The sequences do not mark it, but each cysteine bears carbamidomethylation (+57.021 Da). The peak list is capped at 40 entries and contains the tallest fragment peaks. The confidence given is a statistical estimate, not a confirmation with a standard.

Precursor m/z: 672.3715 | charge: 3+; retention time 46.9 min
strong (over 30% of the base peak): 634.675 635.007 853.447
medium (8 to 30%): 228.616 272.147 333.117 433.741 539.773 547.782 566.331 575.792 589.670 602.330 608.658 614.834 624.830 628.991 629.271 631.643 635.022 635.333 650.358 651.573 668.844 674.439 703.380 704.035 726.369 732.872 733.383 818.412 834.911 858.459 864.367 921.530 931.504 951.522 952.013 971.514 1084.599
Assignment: IPVQIQLEYLDTQGNRK (secure, 99%)
Modified residues: none
Chemical formula: C89H147N25O28
Calculated monoisotopic mass: 2014.0847 Da
Intensity explained: 53%
Cleavages seen: 9 of 16
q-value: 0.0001
Protein: VWFA domain-containing protein (NEF87_003241, A0ABY6HU61)
Taxon: Candidatus Lokiarchaeum
Fragment annotation:
y9(2+): 547.782
internal-PVQIQ: 566.331
y5: 602.330
y16(3+): 634.675
y16(3+) isotope: 635.007
y11(2+): 668.844
y6: 703.380
y12(2+): 732.872
y7: 818.412
y14(2+): 853.447
b8: 921.530
y8: 931.504
y16(2+): 951.522
b9: 1084.599

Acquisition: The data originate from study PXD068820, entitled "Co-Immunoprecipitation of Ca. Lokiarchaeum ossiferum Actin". Organism: Candidatus Lokiarchaeum ossiferum. Recorded for this sample: material: formaldehyde-crosslinked cell lysate; treatment: anti-Lokiactin antibody pull-down; extract: immunoprecipitation, on-bead digest. The peptides result from digestion with trypsin. Instrument | timsTOF HT.